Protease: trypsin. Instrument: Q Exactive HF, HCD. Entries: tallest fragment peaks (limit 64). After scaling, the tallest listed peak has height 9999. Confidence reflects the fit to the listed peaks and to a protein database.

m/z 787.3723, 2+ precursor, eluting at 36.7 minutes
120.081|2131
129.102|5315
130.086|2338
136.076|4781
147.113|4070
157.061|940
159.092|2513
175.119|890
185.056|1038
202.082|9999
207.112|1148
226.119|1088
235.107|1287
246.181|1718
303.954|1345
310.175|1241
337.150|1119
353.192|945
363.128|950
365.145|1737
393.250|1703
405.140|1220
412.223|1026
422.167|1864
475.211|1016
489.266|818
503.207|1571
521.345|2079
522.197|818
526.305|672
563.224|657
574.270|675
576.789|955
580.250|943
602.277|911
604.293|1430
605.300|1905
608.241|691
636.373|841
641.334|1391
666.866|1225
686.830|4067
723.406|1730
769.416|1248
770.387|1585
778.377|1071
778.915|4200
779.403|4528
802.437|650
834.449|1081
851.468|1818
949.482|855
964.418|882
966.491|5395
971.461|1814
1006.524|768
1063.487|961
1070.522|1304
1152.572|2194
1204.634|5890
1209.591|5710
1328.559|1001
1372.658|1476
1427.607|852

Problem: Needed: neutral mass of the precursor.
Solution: Using (m/z − 1.00728) × 2, the mass is 1572.730 Da.

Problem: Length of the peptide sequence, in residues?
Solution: Peptide length = 13 residues.

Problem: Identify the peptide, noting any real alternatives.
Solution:
1. SNYGWDQSDKFVK (very high)

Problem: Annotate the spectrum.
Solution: b2 202.08 | y10 1209.59 | y8 966.49 | y1-H2O 129.10 | imm Y 136.08 | y1 147.11 | y11^2 686.83 | imm W 159.09 | y1-NH3 130.09 | y9 1152.57 | imm F 120.08 | y4 521.35 | y10^2 605.30 | b4 422.17 | y7 851.47 | b3 365.15 | y6 723.41 | y2 246.18 | y3 393.25 | y11 1372.66 | b4-NH3 405.14 | a3 337.15 | b2-NH3 185.06 | b11 1328.56 | y9^2 576.79 | a5 580.25 | y5 636.37 | internal YGWD 522.20 | b5 608.24

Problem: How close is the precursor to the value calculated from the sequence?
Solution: Using the theoretical m/z of 787.3677, one obtains an error of +5.8 ppm.

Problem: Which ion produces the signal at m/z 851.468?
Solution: Ion y7 is the peak at m/z 851.468: the last 7 residues (QSDKFVK), charge 1+.